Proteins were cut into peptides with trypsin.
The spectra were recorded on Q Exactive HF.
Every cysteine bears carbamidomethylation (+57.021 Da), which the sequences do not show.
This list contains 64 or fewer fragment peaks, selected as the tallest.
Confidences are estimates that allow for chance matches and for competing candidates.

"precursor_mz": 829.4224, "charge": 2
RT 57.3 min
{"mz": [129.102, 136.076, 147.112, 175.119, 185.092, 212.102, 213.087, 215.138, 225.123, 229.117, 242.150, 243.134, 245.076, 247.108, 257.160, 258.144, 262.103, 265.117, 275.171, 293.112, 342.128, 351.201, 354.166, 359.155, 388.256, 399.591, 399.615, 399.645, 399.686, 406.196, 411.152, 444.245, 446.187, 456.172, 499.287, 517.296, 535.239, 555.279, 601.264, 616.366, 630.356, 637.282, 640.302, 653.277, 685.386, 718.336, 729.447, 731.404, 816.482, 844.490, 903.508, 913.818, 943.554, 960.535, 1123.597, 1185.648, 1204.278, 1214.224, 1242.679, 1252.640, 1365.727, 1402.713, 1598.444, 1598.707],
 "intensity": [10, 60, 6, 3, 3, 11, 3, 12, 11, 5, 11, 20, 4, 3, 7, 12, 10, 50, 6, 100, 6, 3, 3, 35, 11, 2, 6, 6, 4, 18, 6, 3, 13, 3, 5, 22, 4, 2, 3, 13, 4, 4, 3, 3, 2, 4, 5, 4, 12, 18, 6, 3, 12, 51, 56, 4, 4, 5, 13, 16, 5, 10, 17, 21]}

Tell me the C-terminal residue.
Lysine, written K.

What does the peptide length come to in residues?
Peptide length = 14 residues.

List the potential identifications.
YELEYGSSIVEIQK, strong

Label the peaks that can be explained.
y(1) at 147.112 | y(2) at 275.171 | y(3) at 388.256 | y(4) at 517.296 | y(5) at 616.366 | y(6) at 729.447 | y(7) at 816.482 | y(8) at 903.508 | y(9) at 960.535 | y(10) at 1123.597 | y(11) at 1252.640 | y(12) at 1365.727 | b(2) at 293.112 | b(3) at 406.196 | b(4) at 535.239 | y(1)-H2O at 129.102 | y(2)-H2O at 257.160 | y(2)-NH3 at 258.144 | y(4)-H2O at 499.287 | a(2) at 265.117 | internal EL-CO at 215.138 | internal EL-H2O at 225.123 | internal VE at 229.117 | internal IQ at 242.150 | internal EL at 243.134 | imm. Y at 136.076

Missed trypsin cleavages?
It has none.

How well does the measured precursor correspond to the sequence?
Error in ppm: +3.4 (calculated m/z 829.4196).